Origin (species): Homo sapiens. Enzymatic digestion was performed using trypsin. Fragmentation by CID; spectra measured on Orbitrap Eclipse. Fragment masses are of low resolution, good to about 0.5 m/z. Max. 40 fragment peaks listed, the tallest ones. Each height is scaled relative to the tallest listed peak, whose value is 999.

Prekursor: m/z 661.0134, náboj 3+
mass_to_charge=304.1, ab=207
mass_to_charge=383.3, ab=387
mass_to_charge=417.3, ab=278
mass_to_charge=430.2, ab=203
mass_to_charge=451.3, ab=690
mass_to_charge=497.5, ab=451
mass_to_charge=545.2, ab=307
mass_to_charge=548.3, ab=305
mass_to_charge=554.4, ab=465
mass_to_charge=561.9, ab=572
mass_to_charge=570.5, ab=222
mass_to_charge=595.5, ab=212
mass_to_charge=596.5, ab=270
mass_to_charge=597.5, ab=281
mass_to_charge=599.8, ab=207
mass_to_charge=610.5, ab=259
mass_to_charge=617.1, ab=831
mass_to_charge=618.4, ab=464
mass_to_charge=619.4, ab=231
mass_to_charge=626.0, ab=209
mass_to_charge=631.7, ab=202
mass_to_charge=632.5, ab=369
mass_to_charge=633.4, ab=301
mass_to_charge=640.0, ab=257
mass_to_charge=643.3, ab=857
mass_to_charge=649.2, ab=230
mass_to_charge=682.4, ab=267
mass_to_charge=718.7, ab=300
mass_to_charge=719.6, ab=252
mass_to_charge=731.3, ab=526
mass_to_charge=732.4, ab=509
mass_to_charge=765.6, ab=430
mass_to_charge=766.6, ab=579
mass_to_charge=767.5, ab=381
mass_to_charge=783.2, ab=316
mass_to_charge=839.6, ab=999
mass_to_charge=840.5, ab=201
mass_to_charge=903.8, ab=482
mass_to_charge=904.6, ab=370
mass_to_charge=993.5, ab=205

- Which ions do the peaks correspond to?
  304.1 -> y2; 417.3 -> y3; 430.2 -> y7(2+); 545.2 -> y4; 561.9 -> b7(2+); 599.8 -> y10-18(2+); 617.1 -> b8-18(2+); 618.4 -> b3; 619.4 -> b3 M+1; 626.0 -> b8(2+); 682.4 -> y11(2+); 718.7 -> b10(2+); 731.3 -> y6; 765.6 -> b4; 783.2 -> b11(2+); 839.6 -> b12(2+); 903.8 -> b13(2+); 993.5 -> b6

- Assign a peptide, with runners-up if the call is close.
  (+304.21)-TLVM(+15.99)LDEQGEQLER
Conf.: 99%

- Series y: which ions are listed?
  y2, y3, y4, y6, y7 and y11.